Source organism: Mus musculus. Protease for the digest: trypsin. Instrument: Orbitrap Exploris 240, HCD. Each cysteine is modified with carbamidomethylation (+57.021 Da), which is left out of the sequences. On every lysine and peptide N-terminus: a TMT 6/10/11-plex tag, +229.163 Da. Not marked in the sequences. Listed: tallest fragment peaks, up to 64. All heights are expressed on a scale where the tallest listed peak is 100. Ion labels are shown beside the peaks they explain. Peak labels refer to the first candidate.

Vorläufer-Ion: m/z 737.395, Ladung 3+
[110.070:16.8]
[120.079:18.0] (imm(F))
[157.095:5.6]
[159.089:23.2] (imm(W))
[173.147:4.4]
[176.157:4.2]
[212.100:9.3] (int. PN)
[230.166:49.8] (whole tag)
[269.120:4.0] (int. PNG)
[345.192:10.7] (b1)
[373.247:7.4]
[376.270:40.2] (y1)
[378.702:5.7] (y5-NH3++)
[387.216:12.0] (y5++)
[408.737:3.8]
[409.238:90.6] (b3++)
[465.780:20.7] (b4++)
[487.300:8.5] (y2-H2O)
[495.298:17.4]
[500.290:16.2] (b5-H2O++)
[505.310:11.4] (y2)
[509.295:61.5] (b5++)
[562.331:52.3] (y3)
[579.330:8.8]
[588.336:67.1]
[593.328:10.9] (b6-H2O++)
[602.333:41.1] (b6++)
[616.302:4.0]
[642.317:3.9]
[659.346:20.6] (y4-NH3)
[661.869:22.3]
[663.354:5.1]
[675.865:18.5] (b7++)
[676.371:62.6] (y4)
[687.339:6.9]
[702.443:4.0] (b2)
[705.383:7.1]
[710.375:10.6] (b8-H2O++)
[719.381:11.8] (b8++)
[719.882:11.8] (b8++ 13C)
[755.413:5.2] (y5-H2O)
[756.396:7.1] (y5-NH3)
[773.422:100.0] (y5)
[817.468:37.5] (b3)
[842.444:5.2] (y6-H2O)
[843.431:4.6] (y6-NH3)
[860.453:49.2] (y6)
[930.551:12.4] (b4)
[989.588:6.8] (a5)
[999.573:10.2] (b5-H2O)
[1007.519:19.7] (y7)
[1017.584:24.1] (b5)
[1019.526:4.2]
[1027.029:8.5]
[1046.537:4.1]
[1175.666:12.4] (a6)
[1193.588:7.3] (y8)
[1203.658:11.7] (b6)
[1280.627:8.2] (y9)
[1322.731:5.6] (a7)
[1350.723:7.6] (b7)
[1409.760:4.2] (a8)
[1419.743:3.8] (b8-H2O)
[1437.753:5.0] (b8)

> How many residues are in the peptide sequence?
Length: 13 residues.

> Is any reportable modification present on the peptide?
Modifications to report: none.

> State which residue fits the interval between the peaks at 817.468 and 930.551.
Gap 113.083: leucine or isoleucine (L/I), residue mass 113.084.

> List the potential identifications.
DKDISWFSPNGEK [confident]

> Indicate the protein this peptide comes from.
Neural cell adhesion molecule 1 (Ncam1, P13595), residues 49 to 61.

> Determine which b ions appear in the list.
b1, b2, b3, b4, b5, b6, b7 and b8.

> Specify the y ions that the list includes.
y1, y2, y3, y4, y5, y6, y7, y8 and y9.

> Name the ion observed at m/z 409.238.
The peak at m/z 409.238 belongs to b3++, i.e. the first 3 residues (DKD), charge 2+.